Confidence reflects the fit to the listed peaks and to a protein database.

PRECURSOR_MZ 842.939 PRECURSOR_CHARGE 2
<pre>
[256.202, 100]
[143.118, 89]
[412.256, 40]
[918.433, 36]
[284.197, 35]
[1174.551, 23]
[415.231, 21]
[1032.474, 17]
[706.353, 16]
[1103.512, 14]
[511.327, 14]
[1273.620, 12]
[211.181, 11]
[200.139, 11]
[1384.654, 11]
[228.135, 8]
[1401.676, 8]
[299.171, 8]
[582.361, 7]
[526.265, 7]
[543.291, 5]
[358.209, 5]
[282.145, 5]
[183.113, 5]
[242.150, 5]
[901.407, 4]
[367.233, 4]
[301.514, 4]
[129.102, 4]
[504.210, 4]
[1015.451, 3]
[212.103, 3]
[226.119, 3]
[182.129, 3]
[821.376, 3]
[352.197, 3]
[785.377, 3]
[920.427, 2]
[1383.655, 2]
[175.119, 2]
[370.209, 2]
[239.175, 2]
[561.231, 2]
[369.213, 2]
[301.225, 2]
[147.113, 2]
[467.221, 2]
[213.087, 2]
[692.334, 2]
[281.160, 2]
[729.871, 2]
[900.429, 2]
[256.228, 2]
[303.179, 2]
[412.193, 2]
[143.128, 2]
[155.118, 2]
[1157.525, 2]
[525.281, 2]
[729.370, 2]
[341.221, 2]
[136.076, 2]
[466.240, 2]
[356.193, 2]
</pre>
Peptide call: [Carbamidomethyl]-LIQVAANPDYQGPNK, probability 0.70 / another sequence or form, probability 0.30
Measured neutral mass: 1683.863 Da
Fragment matches: 147.113 y1, 358.209 y3, 415.231 y4, 543.291 y5, 706.353 y6, 821.376 y7, 918.433 y8, 1032.474 y9, 1103.512 y10, 1174.551 y11, 1273.620 y12, 1401.676 y13, 284.197 b2, 412.256 b3, 511.327 b4, 582.361 b5, 129.102 y1-H2O, 526.265 y5-NH3, 900.429 y8-H2O, 901.407 y8-NH3, 1015.451 y9-NH3, 1157.525 y11-NH3, 1383.655 y13-H2O, 1384.654 y13-NH3, 692.334 y13-H2O 2+, 143.118 a1, 256.202 a2, 200.139 internal QV-CO, 212.103 internal NP, 213.087 internal PD, 228.135 internal QV, 242.150 internal IQ, 299.171 internal QVA, 341.221 internal IQV, 356.193 internal VAAN, 370.209 internal QVAA, 504.210 internal PDYQ, 561.231 internal PDYQG, 136.076 immonium Y

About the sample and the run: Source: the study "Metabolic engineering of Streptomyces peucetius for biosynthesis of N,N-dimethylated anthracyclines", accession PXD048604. The sample under study is from Streptomyces peucetius subsp. caesius. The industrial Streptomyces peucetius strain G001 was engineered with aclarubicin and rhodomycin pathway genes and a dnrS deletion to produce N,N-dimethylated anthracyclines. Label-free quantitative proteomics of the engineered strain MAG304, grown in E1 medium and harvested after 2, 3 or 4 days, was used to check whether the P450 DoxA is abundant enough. Digestion enzyme: trypsin. Fragment spectra were generated by HCD and measured on Q Exactive HF.